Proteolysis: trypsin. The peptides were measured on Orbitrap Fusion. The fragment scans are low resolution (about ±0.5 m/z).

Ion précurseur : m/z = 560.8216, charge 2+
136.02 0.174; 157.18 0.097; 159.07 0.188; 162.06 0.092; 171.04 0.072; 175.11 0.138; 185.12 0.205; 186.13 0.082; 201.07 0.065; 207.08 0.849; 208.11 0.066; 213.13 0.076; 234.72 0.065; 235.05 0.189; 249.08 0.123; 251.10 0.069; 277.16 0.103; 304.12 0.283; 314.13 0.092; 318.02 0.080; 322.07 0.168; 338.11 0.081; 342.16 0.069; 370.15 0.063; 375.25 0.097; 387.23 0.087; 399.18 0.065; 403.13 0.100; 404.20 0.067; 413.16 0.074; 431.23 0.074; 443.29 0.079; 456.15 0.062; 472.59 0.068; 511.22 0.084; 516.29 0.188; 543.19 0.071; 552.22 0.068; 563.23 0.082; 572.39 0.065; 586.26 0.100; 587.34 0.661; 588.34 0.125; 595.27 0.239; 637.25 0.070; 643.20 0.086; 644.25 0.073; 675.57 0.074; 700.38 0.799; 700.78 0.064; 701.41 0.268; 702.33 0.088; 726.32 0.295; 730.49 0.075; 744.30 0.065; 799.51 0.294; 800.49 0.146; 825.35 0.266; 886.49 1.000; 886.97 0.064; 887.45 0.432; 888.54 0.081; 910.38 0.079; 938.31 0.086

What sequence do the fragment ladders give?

Converting the precursor at m/z 560.8216 (2+) to neutral mass gives 1119.629 Da.

From a start of water plus a proton (19.018), the y ions read from the C-terminal end:
y1 175.11: +156.09 = R
y3 387.23: +212.12 = a gap consistent with D + P, or L/I + V
y4 516.29: +129.06 = E
y5 587.34: +71.05 = A
y6 700.38: +113.04 = L/I
y7 799.51: +99.13 = V
y8 886.49: +86.98 = S
The last y ion falls 234.15 short of MH+, which corresponds to a gap consistent with A + Y, or F + S, or H + P, or M(+15.99) + S

The b ions, taken from the N-terminus, build up from a proton (1.007):
b2 235.05: +234.04 = a gap consistent with A + Y, or F + S, or H + P, or M(+15.99) + S
b3 322.07: +87.02 = S

Combined: [234.04 Da]SVLAE[212.12 Da]R. These steps give only the mass of each gap. Leu and Ile weigh the same, so both are written L.

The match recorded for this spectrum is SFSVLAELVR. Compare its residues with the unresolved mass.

SF accounts for the 234.04 gap (calc. 234.100).
LV accounts for the 212.12 gap (calc. 212.152).
The whole peptide comes to 1119.629 Da, against 1119.629 measured.

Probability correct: 0.99
Fragment ions:
mz,ion
175.11,y1+
207.08,a2+
235.05,b2+
304.12,b3-H2O+
322.07,b3+
370.15,y3-NH3+
387.23,y3+
403.13,b4-H2O+
516.29,y4+
587.34,y5+
588.34,y5+ isotope
700.38,y6+
799.51,y7+
800.49,y7+ isotope
886.49,y8+